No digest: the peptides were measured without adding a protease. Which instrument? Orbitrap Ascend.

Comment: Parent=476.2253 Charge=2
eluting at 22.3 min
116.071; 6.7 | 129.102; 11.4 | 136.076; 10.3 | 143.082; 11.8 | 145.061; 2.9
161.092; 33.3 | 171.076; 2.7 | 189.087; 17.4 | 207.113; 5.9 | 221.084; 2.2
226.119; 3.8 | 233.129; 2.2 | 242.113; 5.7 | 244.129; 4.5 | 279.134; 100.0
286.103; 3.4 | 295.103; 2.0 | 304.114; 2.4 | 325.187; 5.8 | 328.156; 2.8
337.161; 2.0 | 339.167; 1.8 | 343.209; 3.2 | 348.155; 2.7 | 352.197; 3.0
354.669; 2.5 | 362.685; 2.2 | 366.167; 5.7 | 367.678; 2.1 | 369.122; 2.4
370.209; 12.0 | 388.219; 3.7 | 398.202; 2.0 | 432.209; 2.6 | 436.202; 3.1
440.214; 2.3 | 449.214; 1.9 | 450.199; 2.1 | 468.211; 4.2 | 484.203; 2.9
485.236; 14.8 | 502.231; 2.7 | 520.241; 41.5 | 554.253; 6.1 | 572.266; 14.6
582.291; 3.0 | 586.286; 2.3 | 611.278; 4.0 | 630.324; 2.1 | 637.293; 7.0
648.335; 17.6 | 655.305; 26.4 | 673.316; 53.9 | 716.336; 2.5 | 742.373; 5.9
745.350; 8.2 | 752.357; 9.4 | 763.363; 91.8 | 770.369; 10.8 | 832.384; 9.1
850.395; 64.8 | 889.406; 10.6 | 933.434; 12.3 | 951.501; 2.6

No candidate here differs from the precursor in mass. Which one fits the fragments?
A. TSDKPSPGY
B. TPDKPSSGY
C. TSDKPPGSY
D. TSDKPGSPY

Answer D: TSDKPGSPY. b and y ions with a match: 8 for A, 2 for B, 8 for C and 13 for D.

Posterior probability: 99%
Ion assignments:
| m/z | ion |
|---|---|
| 279.134 | y2 |
| 366.167 | y3 |
| 520.241 | y5 |
| 648.335 | y6 |
| 763.363 | y7 |
| 850.395 | y8 |
| 189.087 | b2 |
| 304.114 | b3 |
| 432.209 | b4 |
| 586.286 | b6 |
| 673.316 | b7 |
| 337.161 | b7++ |
| 770.369 | b8 |
| 348.155 | y3-H2O |
| 502.231 | y5-H2O |
| 630.324 | y6-H2O |
| 745.350 | y7-H2O |
| 832.384 | y8-H2O |
| 171.076 | b2-H2O |
| 286.103 | b3-H2O |
| 655.305 | b7-H2O |
| 328.156 | b7-H2O++ |
| 752.357 | b8-H2O |
| 161.092 | a2 |
| 742.373 | a8 |
| 145.061 | int. GS |
| 242.113 | int. PGS |
| 244.129 | int. DK |
| 339.167 | int. PGSP |
| 370.209 | int. KPGS |
| 398.202 | int. DKPG |
| 136.076 | imm Y |